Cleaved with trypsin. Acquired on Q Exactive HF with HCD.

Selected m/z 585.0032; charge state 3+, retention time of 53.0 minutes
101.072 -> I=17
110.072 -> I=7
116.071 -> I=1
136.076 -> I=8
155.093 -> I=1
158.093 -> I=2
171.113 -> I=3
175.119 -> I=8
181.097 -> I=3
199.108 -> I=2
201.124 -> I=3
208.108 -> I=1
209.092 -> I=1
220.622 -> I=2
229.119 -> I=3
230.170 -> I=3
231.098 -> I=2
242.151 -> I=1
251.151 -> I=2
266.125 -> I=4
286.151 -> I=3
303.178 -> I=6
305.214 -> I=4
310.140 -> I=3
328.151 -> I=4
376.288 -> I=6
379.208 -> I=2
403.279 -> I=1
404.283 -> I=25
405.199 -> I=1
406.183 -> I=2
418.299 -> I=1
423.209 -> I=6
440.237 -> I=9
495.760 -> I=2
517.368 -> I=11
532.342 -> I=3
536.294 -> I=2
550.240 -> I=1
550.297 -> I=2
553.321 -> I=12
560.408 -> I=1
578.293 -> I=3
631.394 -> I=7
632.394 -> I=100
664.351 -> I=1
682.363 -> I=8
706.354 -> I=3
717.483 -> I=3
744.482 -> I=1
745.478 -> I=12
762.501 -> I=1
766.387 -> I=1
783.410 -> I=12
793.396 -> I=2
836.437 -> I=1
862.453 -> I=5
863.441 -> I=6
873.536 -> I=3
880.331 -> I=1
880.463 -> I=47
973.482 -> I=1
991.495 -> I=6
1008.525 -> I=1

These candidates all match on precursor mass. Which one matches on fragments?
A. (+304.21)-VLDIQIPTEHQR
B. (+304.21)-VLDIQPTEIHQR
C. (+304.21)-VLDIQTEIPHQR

B fits best. Matching b and y ions: 11 for A, 14 for B and 11 for C.

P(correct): 0.99
Annotated peaks: b3 at 632.394, y7 at 880.463, b1 at 404.283, imm Q at 101.072, y4 at 553.321, y6 at 783.410, b4 at 745.478, b2 at 517.368, y3 at 440.237, y5 at 682.363, y1 at 175.119, imm H at 110.072, y3-NH3 at 423.209, y8-NH3 at 991.495, a1 at 376.288, y2 at 303.178, y7-NH3 at 863.441, y7-H2O at 862.453, internal-HQ at 266.125, intact tag at 305.214, internal-PTE at 328.151, internal-PTE-H2O at 310.140, a4 at 717.483, internal-LD-CO at 201.124, internal-LD at 229.119, b5 at 873.536, y2-NH3 at 286.151, internal-PT-CO at 171.113, internal-PTEIHQ at 706.354, internal-PT-H2O at 181.097, internal-PTEIH at 578.293, internal-PT at 199.108, y1-NH3 at 158.093, y3++ at 220.622, internal-IH at 251.151, internal-TE at 231.098, y4-NH3 at 536.294, y8-H2O++ at 495.760, internal-IHQ at 379.208, y8 at 1008.525, y5-H2O at 664.351, y6-NH3 at 766.387, internal-IQ at 242.151